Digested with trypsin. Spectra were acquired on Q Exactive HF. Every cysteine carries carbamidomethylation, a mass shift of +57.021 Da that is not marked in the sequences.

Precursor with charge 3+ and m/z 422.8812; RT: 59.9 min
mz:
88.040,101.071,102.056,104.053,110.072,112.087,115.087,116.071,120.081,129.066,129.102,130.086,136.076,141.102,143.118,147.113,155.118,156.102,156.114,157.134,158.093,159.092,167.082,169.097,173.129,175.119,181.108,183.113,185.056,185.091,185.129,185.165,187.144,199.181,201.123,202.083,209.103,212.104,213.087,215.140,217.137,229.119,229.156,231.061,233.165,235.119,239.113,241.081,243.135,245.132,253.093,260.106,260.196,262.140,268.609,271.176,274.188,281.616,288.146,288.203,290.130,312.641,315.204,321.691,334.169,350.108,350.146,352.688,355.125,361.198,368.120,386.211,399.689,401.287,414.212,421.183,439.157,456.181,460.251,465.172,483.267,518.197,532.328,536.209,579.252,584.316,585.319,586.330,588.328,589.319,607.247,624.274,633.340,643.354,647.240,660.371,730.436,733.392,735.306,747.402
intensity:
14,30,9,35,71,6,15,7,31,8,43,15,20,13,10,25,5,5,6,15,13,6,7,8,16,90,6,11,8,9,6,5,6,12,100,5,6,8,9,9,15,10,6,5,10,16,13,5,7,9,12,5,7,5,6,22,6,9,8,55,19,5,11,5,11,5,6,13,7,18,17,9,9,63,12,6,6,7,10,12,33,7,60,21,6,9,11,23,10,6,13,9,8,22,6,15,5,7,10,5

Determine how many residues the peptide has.
The peptide is 11 residues long.

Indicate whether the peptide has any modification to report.
Nope.

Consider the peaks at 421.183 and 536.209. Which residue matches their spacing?
Taking the difference yields 115.026, in agreement with aspartate (D), residue mass 115.027.

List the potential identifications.
  APHDDAQMIIR, probability 99%

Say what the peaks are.
175.119 = y1 | 288.203 = y2 | 401.287 = y3 | 532.328 = y4 | 169.097 = b2 | 421.183 = b4 | 536.209 = b5 | 268.609 = b5^2+ | 607.247 = b6 | 735.306 = b7 | 158.093 = y1-NH3 | 271.176 = y2-NH3 | 643.354 = y5-NH3 | 288.146 = b3-H2O | 518.197 = b5-H2O | 141.102 = a2 | 579.252 = a6 | 350.146 = int PHD | 368.120 = int HDD | 439.157 = int HDDA | 465.172 = int PHDD | 88.040 = Imm-D | 101.071 = Imm-Q | 104.053 = Imm-M | 110.072 = Imm-H | 112.087 = Imm-R-NH3

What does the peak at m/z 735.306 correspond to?
m/z 735.306 is labelled b7, which refers to the first 7 residues (APHDDAQ), charge 1+.